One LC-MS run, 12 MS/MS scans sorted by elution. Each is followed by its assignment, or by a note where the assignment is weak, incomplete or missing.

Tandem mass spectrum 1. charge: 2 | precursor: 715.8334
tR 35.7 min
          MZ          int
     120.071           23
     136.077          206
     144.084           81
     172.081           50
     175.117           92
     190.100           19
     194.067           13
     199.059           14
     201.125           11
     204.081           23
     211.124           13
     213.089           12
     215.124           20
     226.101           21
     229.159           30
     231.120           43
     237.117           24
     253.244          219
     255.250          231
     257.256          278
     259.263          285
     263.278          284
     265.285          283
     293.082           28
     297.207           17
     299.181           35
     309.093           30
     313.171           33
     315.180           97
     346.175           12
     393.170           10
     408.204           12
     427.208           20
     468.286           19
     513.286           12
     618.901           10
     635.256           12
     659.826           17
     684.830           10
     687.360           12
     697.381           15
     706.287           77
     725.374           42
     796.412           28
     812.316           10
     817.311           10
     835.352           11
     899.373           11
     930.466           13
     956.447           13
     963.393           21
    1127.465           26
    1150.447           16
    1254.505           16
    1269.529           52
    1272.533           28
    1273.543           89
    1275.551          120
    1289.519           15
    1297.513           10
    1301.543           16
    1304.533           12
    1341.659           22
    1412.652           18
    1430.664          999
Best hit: (+304.21)-YQEAC(+57.02)ENGR
Match confidence: 90%
Observed mass: 1429.652 Da
Interpreted peaks: {"y1": 175.117, "y5": 635.256, "y6": 706.287, "y7": 835.352, "y8": 963.393, "b1": 468.286, "b3": 725.374, "b4": 796.412, "b5": 956.447, "y7-H2O": 817.311, "a3": 697.381, "precursor": 1430.664, "immonium Y": 136.077}

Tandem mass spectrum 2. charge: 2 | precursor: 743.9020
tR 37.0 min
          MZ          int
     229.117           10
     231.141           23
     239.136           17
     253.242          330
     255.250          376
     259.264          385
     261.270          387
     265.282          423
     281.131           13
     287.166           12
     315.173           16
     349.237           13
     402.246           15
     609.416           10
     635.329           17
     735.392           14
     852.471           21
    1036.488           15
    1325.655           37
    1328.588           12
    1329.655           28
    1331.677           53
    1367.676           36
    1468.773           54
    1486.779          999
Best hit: (+304.21)-TNDSEGQK(+304.21)
Match confidence: 90%
Observed mass: 1485.789 Da
Interpreted peaks: {"y5": 852.471, "b3": 635.329, "b7": 1036.488, "precursor-NH3 2+": 735.392}

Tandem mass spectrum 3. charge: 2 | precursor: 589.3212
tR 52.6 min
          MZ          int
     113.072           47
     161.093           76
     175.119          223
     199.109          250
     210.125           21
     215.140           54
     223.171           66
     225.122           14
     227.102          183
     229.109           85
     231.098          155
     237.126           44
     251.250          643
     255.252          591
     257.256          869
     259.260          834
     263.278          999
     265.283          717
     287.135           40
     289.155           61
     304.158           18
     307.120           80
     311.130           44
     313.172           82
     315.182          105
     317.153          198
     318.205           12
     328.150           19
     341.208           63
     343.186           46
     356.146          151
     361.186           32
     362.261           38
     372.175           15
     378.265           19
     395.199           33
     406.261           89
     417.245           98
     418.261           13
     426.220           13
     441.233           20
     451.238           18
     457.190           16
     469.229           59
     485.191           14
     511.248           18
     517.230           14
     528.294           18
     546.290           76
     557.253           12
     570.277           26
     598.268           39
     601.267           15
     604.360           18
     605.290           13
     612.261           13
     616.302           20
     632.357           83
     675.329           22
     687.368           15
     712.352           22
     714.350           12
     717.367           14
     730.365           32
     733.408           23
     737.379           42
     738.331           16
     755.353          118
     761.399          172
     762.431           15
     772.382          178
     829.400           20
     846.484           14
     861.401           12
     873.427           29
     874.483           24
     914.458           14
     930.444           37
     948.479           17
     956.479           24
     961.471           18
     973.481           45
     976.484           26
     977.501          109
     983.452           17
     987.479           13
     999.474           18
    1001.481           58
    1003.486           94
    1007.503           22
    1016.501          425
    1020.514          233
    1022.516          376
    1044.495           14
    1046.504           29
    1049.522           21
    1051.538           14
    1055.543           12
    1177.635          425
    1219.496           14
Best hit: (+304.21)-TPEEIER
Match confidence: 90%
Observed mass: 1176.628 Da
Interpreted peaks: {"y1": 175.119, "y2": 304.158, "y3": 417.245, "y4": 546.290, "y5": 675.329, "y6": 772.382, "b1": 406.261, "b3": 632.357, "b4": 761.399, "b5": 874.483, "y2-NH3": 287.135, "y6-NH3": 755.353, "a1": 378.265, "a3": 604.360, "a4": 733.408, "a5": 846.484, "precursor": 1177.635}

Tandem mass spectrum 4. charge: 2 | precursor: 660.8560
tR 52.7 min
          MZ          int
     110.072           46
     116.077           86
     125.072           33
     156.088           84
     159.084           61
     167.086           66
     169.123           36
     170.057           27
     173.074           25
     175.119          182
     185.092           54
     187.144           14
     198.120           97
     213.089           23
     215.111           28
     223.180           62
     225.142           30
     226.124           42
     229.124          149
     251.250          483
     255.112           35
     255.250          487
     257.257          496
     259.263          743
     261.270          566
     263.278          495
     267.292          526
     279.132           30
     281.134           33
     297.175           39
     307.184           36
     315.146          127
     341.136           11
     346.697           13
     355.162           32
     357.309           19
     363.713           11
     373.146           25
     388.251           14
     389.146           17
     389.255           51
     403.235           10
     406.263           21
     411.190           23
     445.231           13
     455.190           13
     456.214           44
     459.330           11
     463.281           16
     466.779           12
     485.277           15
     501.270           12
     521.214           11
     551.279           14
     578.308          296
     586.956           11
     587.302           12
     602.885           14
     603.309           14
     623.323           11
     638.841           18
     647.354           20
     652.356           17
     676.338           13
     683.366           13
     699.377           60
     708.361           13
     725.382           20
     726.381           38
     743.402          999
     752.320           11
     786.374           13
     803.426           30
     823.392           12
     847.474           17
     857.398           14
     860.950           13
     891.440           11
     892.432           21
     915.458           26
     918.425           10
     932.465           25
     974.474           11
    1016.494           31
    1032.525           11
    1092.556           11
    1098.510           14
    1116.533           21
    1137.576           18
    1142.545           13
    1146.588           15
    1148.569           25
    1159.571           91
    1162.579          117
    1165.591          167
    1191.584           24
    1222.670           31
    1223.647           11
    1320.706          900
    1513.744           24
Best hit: (+304.21)-TGDPQETLR
Match confidence: 98%
Observed mass: 1319.697 Da
Interpreted peaks: {"y1": 175.119, "y3": 389.255, "y6": 743.402, "y8": 915.458, "b1": 406.263, "b2": 463.281, "b3": 578.308, "b5": 803.426, "b6": 932.465, "b8": 1146.588, "y4-NH3": 501.270, "y6-H2O": 725.382, "y6-NH3": 726.381, "b7-NH3": 1016.494, "precursor-NH3 2+": 652.356, "precursor": 1320.706}

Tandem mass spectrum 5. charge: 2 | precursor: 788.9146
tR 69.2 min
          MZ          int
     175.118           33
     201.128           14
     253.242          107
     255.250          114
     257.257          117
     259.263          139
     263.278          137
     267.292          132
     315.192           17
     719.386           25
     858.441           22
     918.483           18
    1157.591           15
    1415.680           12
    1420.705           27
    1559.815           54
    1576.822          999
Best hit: (+304.21)-DALDQAQQVER
Match confidence: 90%
Observed mass: 1575.815 Da
Interpreted peaks: {"y1": 175.118, "y7": 858.441, "y10": 1157.591, "b4": 719.386, "b6": 918.483, "precursor": 1576.822}

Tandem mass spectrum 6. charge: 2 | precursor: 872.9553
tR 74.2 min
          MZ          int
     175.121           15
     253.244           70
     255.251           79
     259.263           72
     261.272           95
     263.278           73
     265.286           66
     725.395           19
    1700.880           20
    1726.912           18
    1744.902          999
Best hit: (+304.21)-DTPSVSEPEVPQR
Match confidence: 60%
Observed mass: 1743.896 Da
Interpreted peaks: {"y1": 175.121, "y6": 725.395, "precursor": 1744.902}

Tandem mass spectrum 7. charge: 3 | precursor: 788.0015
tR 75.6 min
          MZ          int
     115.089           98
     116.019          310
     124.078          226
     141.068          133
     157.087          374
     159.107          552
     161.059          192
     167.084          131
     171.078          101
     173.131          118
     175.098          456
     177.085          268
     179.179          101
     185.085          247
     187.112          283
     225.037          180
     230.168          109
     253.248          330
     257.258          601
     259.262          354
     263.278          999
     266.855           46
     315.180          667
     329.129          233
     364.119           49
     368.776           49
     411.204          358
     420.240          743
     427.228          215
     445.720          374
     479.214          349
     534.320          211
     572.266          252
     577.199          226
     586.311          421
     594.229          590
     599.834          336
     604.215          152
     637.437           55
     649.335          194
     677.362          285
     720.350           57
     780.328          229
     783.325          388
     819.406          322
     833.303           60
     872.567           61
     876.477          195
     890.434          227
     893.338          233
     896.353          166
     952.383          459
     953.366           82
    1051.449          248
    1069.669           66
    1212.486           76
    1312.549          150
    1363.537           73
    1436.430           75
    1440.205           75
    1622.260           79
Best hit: (+304.21)-DPC(+57.02)AAAC(+57.02)TC(+57.02)VGDSVDC(+57.02)SGR
Match confidence: 90%
Observed mass: 2360.983 Da
Interpreted peaks: {"y5": 594.229, "y7": 780.328, "y9": 952.383, "y10": 1051.449, "y12": 1312.549, "b1": 420.240, "b5": 819.406, "b6": 890.434, "y5-NH3": 577.199, "a3": 649.335, "int PC(+57.02)A": 329.129}

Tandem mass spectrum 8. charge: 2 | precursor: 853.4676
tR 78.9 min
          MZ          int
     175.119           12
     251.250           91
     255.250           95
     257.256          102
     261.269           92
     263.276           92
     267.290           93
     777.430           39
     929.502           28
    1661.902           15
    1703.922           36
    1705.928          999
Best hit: (+304.21)-ETLEPPASTVTTR
Match confidence: 60%
Observed mass: 1704.921 Da
Interpreted peaks: {"y1": 175.119, "y9": 929.502, "b4": 777.430, "precursor": 1705.928}

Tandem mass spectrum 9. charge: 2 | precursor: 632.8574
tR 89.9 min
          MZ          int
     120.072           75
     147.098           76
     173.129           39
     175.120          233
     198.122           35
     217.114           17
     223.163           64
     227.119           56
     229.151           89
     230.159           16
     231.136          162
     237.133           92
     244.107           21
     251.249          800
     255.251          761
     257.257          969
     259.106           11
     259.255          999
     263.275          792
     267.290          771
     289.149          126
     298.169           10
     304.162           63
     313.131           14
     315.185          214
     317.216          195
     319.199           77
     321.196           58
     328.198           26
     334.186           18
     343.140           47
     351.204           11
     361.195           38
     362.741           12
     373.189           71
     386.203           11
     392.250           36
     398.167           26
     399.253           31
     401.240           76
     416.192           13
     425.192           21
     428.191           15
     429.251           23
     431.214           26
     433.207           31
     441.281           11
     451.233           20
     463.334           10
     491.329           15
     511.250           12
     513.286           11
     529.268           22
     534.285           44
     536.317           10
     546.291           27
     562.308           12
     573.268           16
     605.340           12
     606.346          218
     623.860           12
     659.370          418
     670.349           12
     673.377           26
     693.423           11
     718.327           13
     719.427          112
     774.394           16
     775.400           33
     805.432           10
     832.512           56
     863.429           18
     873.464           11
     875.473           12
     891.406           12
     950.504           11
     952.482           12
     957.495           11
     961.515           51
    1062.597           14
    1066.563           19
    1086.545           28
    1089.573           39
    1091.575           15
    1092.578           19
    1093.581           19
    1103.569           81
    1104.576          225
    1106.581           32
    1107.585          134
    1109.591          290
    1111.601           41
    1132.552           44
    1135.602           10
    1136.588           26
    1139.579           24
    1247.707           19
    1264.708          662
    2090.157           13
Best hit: (+304.21)-SVDILEER
Match confidence: 90%
Observed mass: 1263.700 Da
Interpreted peaks: {"y1": 175.120, "y2": 304.162, "y3": 433.207, "y4": 546.291, "y5": 659.370, "y6": 774.394, "y7": 873.464, "b1": 392.250, "b3": 606.346, "b4": 719.427, "b5": 832.512, "y4-NH3": 529.268, "precursor-H2O 2+": 623.860, "precursor": 1264.708}

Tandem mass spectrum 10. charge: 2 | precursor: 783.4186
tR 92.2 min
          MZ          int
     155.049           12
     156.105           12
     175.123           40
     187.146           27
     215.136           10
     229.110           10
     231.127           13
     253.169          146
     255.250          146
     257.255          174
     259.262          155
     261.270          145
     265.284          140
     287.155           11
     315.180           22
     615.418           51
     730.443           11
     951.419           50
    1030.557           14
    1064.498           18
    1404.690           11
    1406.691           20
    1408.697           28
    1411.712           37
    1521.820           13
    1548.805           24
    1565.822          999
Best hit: (+304.21)-C(+57.02)AGNEDIITLR
Match confidence: 90%
Observed mass: 1564.823 Da
Interpreted peaks: {"y5": 615.418, "y6": 730.443, "y9": 1030.557, "b6": 951.419, "b7": 1064.498, "precursor": 1565.822}

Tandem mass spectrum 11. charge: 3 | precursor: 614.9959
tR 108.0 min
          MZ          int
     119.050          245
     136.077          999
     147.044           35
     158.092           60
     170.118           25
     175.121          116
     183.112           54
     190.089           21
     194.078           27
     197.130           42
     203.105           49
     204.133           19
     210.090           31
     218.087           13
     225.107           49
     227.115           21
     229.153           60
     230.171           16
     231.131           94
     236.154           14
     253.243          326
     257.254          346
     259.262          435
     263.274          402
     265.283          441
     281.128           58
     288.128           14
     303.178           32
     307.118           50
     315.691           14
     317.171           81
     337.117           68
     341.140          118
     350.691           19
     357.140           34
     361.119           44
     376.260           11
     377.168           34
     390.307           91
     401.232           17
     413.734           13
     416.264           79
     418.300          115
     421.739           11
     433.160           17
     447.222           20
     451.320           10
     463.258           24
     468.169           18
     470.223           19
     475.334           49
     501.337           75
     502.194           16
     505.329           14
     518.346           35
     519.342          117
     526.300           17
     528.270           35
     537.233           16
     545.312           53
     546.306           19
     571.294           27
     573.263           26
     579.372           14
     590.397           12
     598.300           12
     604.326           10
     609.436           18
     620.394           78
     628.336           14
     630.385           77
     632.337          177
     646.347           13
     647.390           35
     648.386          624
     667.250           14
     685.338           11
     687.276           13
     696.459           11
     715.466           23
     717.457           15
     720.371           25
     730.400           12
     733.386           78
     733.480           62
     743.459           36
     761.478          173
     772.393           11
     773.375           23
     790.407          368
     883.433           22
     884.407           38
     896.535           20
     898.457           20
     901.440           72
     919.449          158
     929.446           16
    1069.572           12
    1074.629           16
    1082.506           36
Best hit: (+304.21)-ITEIYEGTSEIQR
Match confidence: 99%
Observed mass: 1841.966 Da
Interpreted peaks: {"y1": 175.121, "y2": 303.178, "y3": 416.264, "y4": 545.312, "y5": 632.337, "y6": 733.386, "y7": 790.407, "y8": 919.449, "y9": 1082.506, "y10 2+": 598.300, "b1": 418.300, "b2": 519.342, "b3": 648.386, "b4": 761.478, "y1-NH3": 158.092, "y4-NH3": 528.270, "y7-H2O": 772.393, "y7-NH3": 773.375, "y8-H2O": 901.440, "b2-H2O": 501.337, "b3-H2O": 630.385, "b4-H2O": 743.459, "a1": 390.307, "a3": 620.394, "a4": 733.480, "immonium Y": 136.077}

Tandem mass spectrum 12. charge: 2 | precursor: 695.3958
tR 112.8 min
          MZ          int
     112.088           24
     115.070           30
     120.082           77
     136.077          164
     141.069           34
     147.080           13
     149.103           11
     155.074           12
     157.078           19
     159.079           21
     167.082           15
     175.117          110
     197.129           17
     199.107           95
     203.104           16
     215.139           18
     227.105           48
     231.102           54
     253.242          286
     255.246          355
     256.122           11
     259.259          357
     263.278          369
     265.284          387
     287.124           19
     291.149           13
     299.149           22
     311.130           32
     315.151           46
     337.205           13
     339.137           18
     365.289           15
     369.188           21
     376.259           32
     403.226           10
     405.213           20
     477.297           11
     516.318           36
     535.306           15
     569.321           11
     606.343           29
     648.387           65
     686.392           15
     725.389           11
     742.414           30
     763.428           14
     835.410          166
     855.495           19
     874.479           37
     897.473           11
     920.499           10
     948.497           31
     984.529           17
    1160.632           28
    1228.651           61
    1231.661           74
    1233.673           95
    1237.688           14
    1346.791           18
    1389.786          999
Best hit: (+304.21)-TELPELLDR
Match confidence: 90%
Observed mass: 1388.777 Da
Interpreted peaks: {"y1": 175.117, "y3": 403.226, "y4": 516.318, "y6": 742.414, "y7": 855.495, "y8": 984.529, "b2": 535.306, "b3": 648.387, "b5": 874.479, "y6-NH3": 725.389, "precursor-H2O 2+": 686.392, "precursor": 1389.786, "immonium R-NH3": 112.088}

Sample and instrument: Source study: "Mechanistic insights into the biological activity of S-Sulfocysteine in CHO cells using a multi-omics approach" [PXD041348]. Source organism: Cricetulus griseus. Cell pellets lysed in RIPA, reduced/alkylated, on-bead trypsin digestion (KingFisher), TMTpro 16plex labeling, mixed, high-pH reversed-phase fractionation; nanoLC on Aurora C18 column with timsTOF Pro in DDA-PASEF positive mode. Recorded for this sample: run type: fraction series; strain: CHO-K1 GS; material: cells; extract: tryptic peptides, high pH reversed-phase fraction; fraction: fraction 1. Proteins were cut into peptides with trypsin. The mass spectrometer used for acquisition was timsTOF Pro.